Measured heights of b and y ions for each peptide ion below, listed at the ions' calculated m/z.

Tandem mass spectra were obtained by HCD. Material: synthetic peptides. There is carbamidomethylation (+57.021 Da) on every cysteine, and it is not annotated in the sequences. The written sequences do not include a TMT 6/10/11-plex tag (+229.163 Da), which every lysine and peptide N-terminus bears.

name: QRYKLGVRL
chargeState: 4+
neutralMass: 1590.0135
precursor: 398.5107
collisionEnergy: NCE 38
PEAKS
m/z=132.102; i=8.7; ann=y1+
m/z=257.669; i=21.7; ann=b2++
m/z=288.203; i=4.3; ann=y2+
m/z=345.555; i=4.3; ann=b4+++
m/z=358.229; i=39.1; ann=b1+
m/z=387.271; i=8.7; ann=y3+
m/z=402.257; i=39.1; ann=b6+++
m/z=435.280; i=39.1; ann=b7+++
m/z=444.293; i=100.0; ann=y4+
m/z=457.821; i=34.8; ann=y6++
m/z=539.353; i=21.7; ann=y7++
m/z=557.377; i=34.8; ann=y5+
m/z=602.882; i=4.3; ann=b6++
m/z=677.393; i=8.7; ann=b3+
//

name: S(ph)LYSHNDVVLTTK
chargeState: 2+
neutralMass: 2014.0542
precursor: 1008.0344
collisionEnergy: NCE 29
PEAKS
m/z=376.276; i=71.0; ann=y1+
m/z=397.169; i=41.0; ann=b1+
m/z=477.323; i=71.0; ann=y2+
m/z=510.253; i=5.0; ann=b2+
m/z=578.371; i=100.0; ann=y3+
m/z=613.276; i=5.0; ann=b8++
m/z=628.364; i=13.0; ann=y9++
m/z=671.880; i=11.0; ann=y10++
m/z=673.316; i=27.0; ann=b3+
m/z=691.455; i=100.0; ann=y4+
m/z=753.412; i=7.0; ann=y11++
m/z=790.524; i=72.0; ann=y5+
m/z=809.954; i=9.0; ann=y12++
m/z=889.592; i=83.0; ann=y6+
m/z=1004.619; i=38.0; ann=y7+
m/z=1118.662; i=46.0; ann=y8+
m/z=1126.477; i=14.0; ann=b7+
m/z=1225.545; i=5.0; ann=b8+
m/z=1255.721; i=38.0; ann=y9+
m/z=1342.753; i=44.0; ann=y10+
m/z=1505.816; i=29.0; ann=y11+
m/z=1618.900; i=16.0; ann=y12+
//

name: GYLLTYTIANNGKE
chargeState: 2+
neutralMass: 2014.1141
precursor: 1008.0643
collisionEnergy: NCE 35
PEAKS
m/z=148.060; i=2.0; ann=y1+
m/z=287.192; i=29.0; ann=b1+
m/z=450.255; i=82.0; ann=b2+
m/z=505.318; i=13.0; ann=y2+
m/z=562.340; i=42.0; ann=y3+
m/z=563.339; i=100.0; ann=b3+
m/z=676.423; i=80.0; ann=b4+
m/z=777.471; i=51.0; ann=b5+
m/z=790.426; i=30.0; ann=y5+
m/z=861.463; i=51.0; ann=y6+
m/z=934.538; i=12.0; ann=b13++
m/z=940.534; i=20.0; ann=b6+
m/z=974.547; i=21.0; ann=y7+
m/z=1041.582; i=31.0; ann=b7+
m/z=1075.594; i=23.0; ann=y8+
m/z=1154.666; i=10.0; ann=b8+
m/z=1225.703; i=11.0; ann=b9+
m/z=1238.658; i=16.0; ann=y9+
m/z=1339.706; i=21.0; ann=y10+
m/z=1452.790; i=7.0; ann=y11+
m/z=1453.789; i=5.0; ann=b11+
m/z=1565.874; i=2.0; ann=y12+
//

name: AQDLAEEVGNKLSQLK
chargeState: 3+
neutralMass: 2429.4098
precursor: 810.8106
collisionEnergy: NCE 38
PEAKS
m/z=301.207; i=31.8; ann=b1+
m/z=376.276; i=65.9; ann=y1+
m/z=429.266; i=20.5; ann=b2+
m/z=489.360; i=22.7; ann=y2+
m/z=544.293; i=100.0; ann=b3+
m/z=587.900; i=9.1; ann=y6++
m/z=617.418; i=11.4; ann=y3+
m/z=644.921; i=6.8; ann=y7++
m/z=657.377; i=20.5; ann=b4+
m/z=673.432; i=22.7; ann=y8++
m/z=704.450; i=36.4; ann=y4+
m/z=722.966; i=18.2; ann=y9++
m/z=728.414; i=18.2; ann=b5+
m/z=787.488; i=15.9; ann=y10++
m/z=807.449; i=27.3; ann=b11++
m/z=817.534; i=20.5; ann=y5+
m/z=852.009; i=6.8; ann=y11++
m/z=857.457; i=18.2; ann=b6+
m/z=863.991; i=11.4; ann=b12++
m/z=887.527; i=13.6; ann=y12++
m/z=907.507; i=4.5; ann=b13++
m/z=944.069; i=36.4; ann=y13++
m/z=971.536; i=11.4; ann=b14++
m/z=986.499; i=18.2; ann=b7+
m/z=1001.583; i=11.4; ann=y14++
m/z=1028.078; i=6.8; ann=b15++
m/z=1065.612; i=9.1; ann=y15++
m/z=1085.568; i=11.4; ann=b8+
m/z=1142.589; i=4.5; ann=b9+
m/z=1256.632; i=4.5; ann=b10+
m/z=1345.857; i=6.8; ann=y8+
//

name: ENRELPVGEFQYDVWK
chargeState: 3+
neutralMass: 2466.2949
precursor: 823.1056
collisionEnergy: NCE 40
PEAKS
m/z=315.182; i=6.0; ann=b3++
m/z=331.215; i=5.0; ann=y3++
m/z=359.213; i=10.0; ann=b1+
m/z=376.276; i=100.0; ann=y1+
m/z=379.703; i=6.0; ann=b4++
m/z=436.245; i=8.0; ann=b5++
m/z=484.772; i=10.0; ann=b6++
m/z=534.306; i=7.0; ann=b7++
m/z=562.355; i=45.0; ann=y2+
m/z=562.817; i=8.0; ann=b8++
m/z=627.338; i=31.0; ann=b9++
m/z=629.357; i=6.0; ann=b3+
m/z=661.423; i=23.0; ann=y3+
m/z=700.872; i=9.0; ann=b10++
m/z=758.399; i=11.0; ann=b4+
m/z=764.901; i=10.0; ann=b11++
m/z=776.450; i=19.0; ann=y4+
m/z=846.433; i=3.0; ann=b12++
m/z=855.459; i=8.0; ann=y12++
m/z=871.484; i=9.0; ann=b5+
m/z=903.947; i=17.0; ann=b13++
m/z=939.514; i=17.0; ann=y5+
m/z=1067.572; i=8.0; ann=y6+
m/z=1124.626; i=6.0; ann=b8+
m/z=1253.669; i=14.0; ann=b9+
//

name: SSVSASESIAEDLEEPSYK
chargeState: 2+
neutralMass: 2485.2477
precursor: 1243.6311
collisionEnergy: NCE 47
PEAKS
m/z=317.202; i=58.0; ann=b1+
m/z=376.276; i=32.0; ann=y1+
m/z=404.234; i=100.0; ann=b2+
m/z=503.303; i=51.0; ann=b3+
m/z=539.339; i=21.0; ann=y2+
m/z=590.335; i=59.0; ann=b4+
m/z=626.371; i=10.0; ann=y3+
m/z=661.372; i=30.0; ann=b5+
m/z=723.424; i=32.0; ann=y4+
m/z=748.404; i=26.0; ann=b6+
m/z=852.466; i=2.0; ann=y5+
m/z=877.446; i=23.0; ann=b7+
m/z=964.478; i=20.0; ann=b8+
m/z=1077.562; i=3.0; ann=b9+
m/z=1392.669; i=2.0; ann=b12+
//

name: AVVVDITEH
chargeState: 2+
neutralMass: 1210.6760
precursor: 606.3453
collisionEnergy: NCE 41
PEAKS
m/z=156.077; i=96.0; ann=y1+
m/z=285.119; i=8.0; ann=y2+
m/z=301.207; i=23.0; ann=b1+
m/z=386.167; i=6.0; ann=y3+
m/z=400.276; i=40.0; ann=b2+
m/z=499.344; i=49.0; ann=b3+
m/z=598.413; i=21.0; ann=b4+
m/z=713.440; i=100.0; ann=b5+
m/z=826.524; i=13.0; ann=b6+
m/z=927.571; i=6.0; ann=b7+
m/z=1056.614; i=6.0; ann=b8+
//

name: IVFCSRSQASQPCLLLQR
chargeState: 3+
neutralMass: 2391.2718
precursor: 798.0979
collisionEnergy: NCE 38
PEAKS
m/z=175.119; i=100.0; ann=y1+
m/z=303.178; i=10.0; ann=y2+
m/z=343.254; i=70.0; ann=b1+
m/z=416.262; i=20.0; ann=y3+
m/z=442.323; i=40.0; ann=b2+
m/z=496.781; i=30.0; ann=b6++
m/z=529.346; i=10.0; ann=y4+
m/z=589.391; i=30.0; ann=b3+
m/z=604.326; i=10.0; ann=b8++
m/z=639.845; i=10.0; ann=b9++
m/z=683.361; i=20.0; ann=b10++
m/z=747.390; i=100.0; ann=b11++
m/z=749.422; i=30.0; ann=b4+
m/z=795.917; i=10.0; ann=b12++
m/z=836.454; i=10.0; ann=b5+
m/z=875.932; i=60.0; ann=b13++
m/z=899.513; i=80.0; ann=y7+
m/z=932.474; i=40.0; ann=b14++
m/z=975.985; i=30.0; ann=y16++
m/z=989.016; i=30.0; ann=b15++
m/z=1025.520; i=40.0; ann=y17++
m/z=1109.587; i=20.0; ann=b17++
m/z=1114.604; i=20.0; ann=y9+
m/z=1400.731; i=10.0; ann=y12+
//

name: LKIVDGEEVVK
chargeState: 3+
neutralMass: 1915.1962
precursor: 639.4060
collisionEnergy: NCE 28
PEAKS
m/z=343.254; i=6.0; ann=b1+
m/z=350.760; i=14.0; ann=b2++
m/z=376.276; i=30.0; ann=y1+
m/z=407.302; i=23.0; ann=b3++
m/z=456.836; i=24.0; ann=b4++
m/z=475.344; i=30.0; ann=y2+
m/z=514.349; i=100.0; ann=b5++
m/z=542.860; i=7.0; ann=b6++
m/z=574.413; i=17.0; ann=y3+
m/z=607.381; i=22.0; ann=b7++
m/z=671.903; i=48.0; ann=b8++
m/z=700.512; i=3.0; ann=b2+
m/z=703.455; i=12.0; ann=y4+
m/z=721.437; i=25.0; ann=b9++
m/z=770.971; i=10.0; ann=b10++
m/z=787.482; i=7.0; ann=y10++
m/z=813.596; i=2.0; ann=b3+
m/z=832.498; i=3.0; ann=y5+
m/z=889.519; i=38.0; ann=y6+
m/z=912.665; i=1.0; ann=b4+
m/z=1004.546; i=13.0; ann=y7+
m/z=1027.692; i=5.0; ann=b5+
m/z=1103.615; i=6.0; ann=y8+
m/z=1213.756; i=2.0; ann=b7+
m/z=1216.699; i=3.0; ann=y9+
m/z=1342.798; i=4.0; ann=b8+
m/z=1441.867; i=2.0; ann=b9+
m/z=1540.935; i=1.0; ann=b10+
//

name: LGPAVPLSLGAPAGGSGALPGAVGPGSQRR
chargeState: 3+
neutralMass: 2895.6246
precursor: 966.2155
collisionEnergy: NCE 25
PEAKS
m/z=343.254; i=66.7; ann=b1+
m/z=400.276; i=33.3; ann=b2+
m/z=541.297; i=33.3; ann=y11++
m/z=667.434; i=100.0; ann=b5+
m/z=846.450; i=33.3; ann=y19++
//

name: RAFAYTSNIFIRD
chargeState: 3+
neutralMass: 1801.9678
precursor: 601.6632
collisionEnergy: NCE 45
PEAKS
m/z=134.045; i=5.0; ann=y1+
m/z=193.639; i=43.0; ann=b1++
m/z=229.158; i=20.0; ann=b2++
m/z=290.146; i=31.0; ann=y2+
m/z=302.692; i=27.0; ann=b3++
m/z=338.211; i=39.0; ann=b4++
m/z=386.271; i=20.0; ann=b1+
m/z=403.230; i=36.0; ann=y3+
m/z=419.742; i=37.0; ann=b5++
m/z=457.308; i=8.0; ann=b2+
m/z=470.266; i=30.0; ann=b6++
m/z=513.782; i=43.0; ann=b7++
m/z=550.298; i=70.0; ann=y4+
m/z=570.804; i=100.0; ann=b8++
m/z=604.377; i=23.0; ann=b3+
m/z=627.346; i=11.0; ann=b9++
m/z=663.382; i=30.0; ann=y5+
m/z=675.414; i=36.0; ann=b4+
m/z=777.425; i=23.0; ann=y6+
m/z=838.477; i=12.0; ann=b5+
m/z=864.457; i=42.0; ann=y7+
m/z=965.505; i=26.0; ann=y8+
m/z=1140.600; i=28.0; ann=b8+
//

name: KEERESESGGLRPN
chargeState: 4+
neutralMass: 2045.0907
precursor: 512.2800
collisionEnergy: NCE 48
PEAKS
m/z=133.061; i=14.0; ann=y1+
m/z=230.114; i=100.0; ann=y2+
m/z=294.218; i=18.0; ann=b1++
m/z=334.543; i=14.0; ann=b4+++
m/z=358.739; i=39.0; ann=b2++
m/z=386.215; i=11.0; ann=y3+
m/z=423.260; i=56.0; ann=b3++
m/z=449.582; i=10.0; ann=b7+++
m/z=478.593; i=9.0; ann=b8+++
m/z=497.600; i=28.0; ann=b9+++
m/z=499.299; i=24.0; ann=y4+
m/z=516.607; i=47.0; ann=b10+++
m/z=554.302; i=10.0; ann=b11+++
m/z=556.320; i=16.0; ann=y5+
m/z=613.342; i=38.0; ann=y6+
m/z=665.821; i=9.0; ann=y12++
m/z=700.374; i=40.0; ann=y7+
m/z=717.385; i=9.0; ann=b8++
m/z=745.896; i=12.0; ann=b9++
m/z=774.407; i=48.0; ann=b10++
m/z=829.416; i=12.0; ann=y8+
m/z=916.448; i=15.0; ann=y9+
//

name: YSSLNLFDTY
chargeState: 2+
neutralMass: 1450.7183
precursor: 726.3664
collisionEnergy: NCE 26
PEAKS
m/z=182.081; i=17.0; ann=y1+
m/z=283.129; i=34.0; ann=y2+
m/z=398.156; i=4.0; ann=y3+
m/z=480.266; i=3.0; ann=b2+
m/z=545.224; i=3.0; ann=y4+
m/z=567.298; i=9.0; ann=b3+
m/z=680.382; i=24.0; ann=b4+
m/z=794.425; i=98.0; ann=b5+
m/z=907.509; i=100.0; ann=b6+
m/z=1054.577; i=59.0; ann=b7+
m/z=1169.604; i=51.0; ann=b8+
m/z=1270.652; i=3.0; ann=b9+
//

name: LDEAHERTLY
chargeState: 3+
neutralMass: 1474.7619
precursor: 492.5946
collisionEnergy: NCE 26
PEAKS
m/z=182.081; i=48.0; ann=y1+
m/z=295.165; i=10.7; ann=y2+
m/z=343.254; i=5.3; ann=b1+
m/z=398.214; i=26.7; ann=b5++
m/z=409.711; i=73.3; ann=y6++
m/z=445.230; i=54.7; ann=y7++
m/z=458.281; i=44.0; ann=b2+
m/z=462.735; i=10.7; ann=b6++
m/z=509.751; i=18.7; ann=y8++
m/z=540.785; i=10.7; ann=b7++
m/z=552.314; i=16.0; ann=y4+
m/z=567.265; i=4.0; ann=y9++
m/z=587.324; i=88.0; ann=b3+
m/z=591.309; i=34.7; ann=b8++
m/z=647.851; i=89.4; ann=b9++
m/z=658.361; i=90.7; ann=b4+
m/z=681.357; i=100.0; ann=y5+
m/z=818.416; i=33.3; ann=y6+
m/z=889.453; i=8.0; ann=y7+
//